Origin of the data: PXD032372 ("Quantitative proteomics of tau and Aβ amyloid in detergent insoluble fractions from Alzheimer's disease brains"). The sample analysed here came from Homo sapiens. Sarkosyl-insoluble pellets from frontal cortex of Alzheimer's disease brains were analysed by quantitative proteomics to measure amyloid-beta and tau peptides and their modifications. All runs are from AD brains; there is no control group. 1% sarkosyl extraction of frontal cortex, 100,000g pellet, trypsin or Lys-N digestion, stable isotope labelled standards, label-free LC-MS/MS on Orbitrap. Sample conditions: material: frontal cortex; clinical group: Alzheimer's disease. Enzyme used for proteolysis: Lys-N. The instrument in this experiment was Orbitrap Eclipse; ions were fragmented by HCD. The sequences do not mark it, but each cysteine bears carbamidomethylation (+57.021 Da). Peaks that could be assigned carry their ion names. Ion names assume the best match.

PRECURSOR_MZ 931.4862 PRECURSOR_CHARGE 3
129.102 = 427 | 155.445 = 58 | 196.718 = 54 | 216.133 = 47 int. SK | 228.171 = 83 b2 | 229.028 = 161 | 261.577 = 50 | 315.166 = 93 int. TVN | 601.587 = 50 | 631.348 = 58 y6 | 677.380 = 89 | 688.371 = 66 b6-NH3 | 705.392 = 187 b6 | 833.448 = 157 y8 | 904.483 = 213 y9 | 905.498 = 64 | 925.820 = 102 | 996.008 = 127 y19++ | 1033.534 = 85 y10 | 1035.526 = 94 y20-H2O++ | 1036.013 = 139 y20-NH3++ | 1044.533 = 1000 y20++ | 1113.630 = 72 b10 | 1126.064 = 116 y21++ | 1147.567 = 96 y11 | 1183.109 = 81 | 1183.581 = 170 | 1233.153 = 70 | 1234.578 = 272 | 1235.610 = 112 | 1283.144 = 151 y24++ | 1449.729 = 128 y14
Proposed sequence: KVTVNYPPTITESKSNEATTGRQASL
Confidence: high
Elemental formula: C119H198N34O43 | Error: +0.6 ppm | Explained intensity: 62% | Bond coverage: 11 of 25 | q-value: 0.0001 | From protein: Limbic system-associated membrane protein (LSAMP, Q13449) | Location: 212-237 | Species: Homo sapiens | Measured neutral mass: 2791.437 Da